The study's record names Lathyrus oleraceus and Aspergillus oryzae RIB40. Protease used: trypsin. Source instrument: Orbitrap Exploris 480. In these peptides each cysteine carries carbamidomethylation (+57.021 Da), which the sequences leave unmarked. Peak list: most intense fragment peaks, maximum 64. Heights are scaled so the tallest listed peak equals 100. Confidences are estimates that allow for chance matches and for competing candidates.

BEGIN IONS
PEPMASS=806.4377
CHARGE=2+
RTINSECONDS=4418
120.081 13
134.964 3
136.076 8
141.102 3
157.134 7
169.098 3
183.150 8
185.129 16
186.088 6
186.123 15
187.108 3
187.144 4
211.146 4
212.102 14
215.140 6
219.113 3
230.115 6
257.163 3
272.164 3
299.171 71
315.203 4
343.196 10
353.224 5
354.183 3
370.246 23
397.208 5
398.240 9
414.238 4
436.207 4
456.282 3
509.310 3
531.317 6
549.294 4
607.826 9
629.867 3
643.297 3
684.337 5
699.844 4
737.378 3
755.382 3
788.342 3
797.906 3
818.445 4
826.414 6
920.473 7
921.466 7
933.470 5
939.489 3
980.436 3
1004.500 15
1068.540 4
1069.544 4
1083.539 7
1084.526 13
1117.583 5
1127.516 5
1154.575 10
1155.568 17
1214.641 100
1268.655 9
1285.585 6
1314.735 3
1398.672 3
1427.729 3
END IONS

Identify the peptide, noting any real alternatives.
LANVPIADTWAALEK (prob. 0.99)

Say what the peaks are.
157.134 -> a2, 183.150 -> int PI-CO, 185.129 -> b2, 186.088 -> int AN, 211.146 -> int PI, 299.171 -> b3, 370.246 -> a4, 397.208 -> int PIAD, 398.240 -> b4, 531.317 -> y5, 607.826 -> y11^2, 684.337 -> int PIADTW, 818.445 -> y7, 933.470 -> y8, 1004.500 -> y9, 1117.583 -> y10, 1214.641 -> y11

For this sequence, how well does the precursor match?
From the calculated m/z, 806.4407, an error of -3.7 ppm follows.

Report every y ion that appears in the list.
y5, y7, y8, y9, y10 and y11.

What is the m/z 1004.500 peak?
Identity of m/z 1004.500: y9 - the last 9 residues (ADTWAALEK), charge 1+.

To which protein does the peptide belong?
D-xylose reductase [NAD(P)H] (AO090023000749, Q2UGR1, Aspergillus oryzae), residues 133 to 147.